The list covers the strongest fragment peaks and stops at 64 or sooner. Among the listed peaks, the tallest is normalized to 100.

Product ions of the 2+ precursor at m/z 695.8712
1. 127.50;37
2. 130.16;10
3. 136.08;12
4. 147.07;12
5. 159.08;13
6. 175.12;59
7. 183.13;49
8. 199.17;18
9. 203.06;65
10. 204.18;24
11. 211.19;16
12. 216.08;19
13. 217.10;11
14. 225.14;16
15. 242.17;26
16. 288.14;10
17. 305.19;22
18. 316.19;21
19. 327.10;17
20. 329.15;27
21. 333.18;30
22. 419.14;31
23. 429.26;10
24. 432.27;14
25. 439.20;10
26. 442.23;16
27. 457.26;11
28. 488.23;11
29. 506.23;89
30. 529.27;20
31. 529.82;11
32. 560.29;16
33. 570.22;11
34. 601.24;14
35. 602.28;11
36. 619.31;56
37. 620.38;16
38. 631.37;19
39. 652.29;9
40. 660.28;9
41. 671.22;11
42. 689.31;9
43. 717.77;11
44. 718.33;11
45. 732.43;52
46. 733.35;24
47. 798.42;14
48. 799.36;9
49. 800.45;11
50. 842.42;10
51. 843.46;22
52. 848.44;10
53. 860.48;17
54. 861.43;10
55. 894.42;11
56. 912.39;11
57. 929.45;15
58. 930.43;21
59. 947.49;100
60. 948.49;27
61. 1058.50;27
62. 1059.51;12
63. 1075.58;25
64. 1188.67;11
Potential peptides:
#1 AMLQSQLLSNTGK, probability 0.99
PTMs: none
Monoisotopic mass: 1389.7286 Da
Precursor mass error: -0.5 ppm
Explained intensity: 51%
Backbone bonds with an ion: 10 of 12
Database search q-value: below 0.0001
Taxon: Trichodesmium erythraeum
Residues the ladder does not order: A1-M2, T11-G12
Peak assignments: 147.07: y1 +K, 305.19: y3 +TG, 419.14: y4 +N, 506.23: y5 +S, 619.31: y6 +L, 732.43: y7 +L, 860.48: y8 +Q, 947.49: y9 +S, 1075.58: y10 +Q, 1188.67: y11 +L, 203.06: b2 +AM, 316.19: b3 +L, 488.23: y5-H2O, 842.42: y8-H2O, 843.46: y8-NH3, 929.45: y9-H2O, 175.12: a2, 288.14: a3 or y3-NH3, 620.38: y6 isotope, 733.35: y7 isotope, 861.43: y8 isotope, 948.49: y9 isotope

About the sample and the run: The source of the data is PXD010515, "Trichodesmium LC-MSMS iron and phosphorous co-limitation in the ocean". Organism(s): Trichodesmium erythraeum IMS101. Recorded for this sample: strain: IMS101. Proteolysis: trypsin. Acquisition instrument: Orbitrap Fusion. The fragment scans are low resolution (about ±0.5 m/z).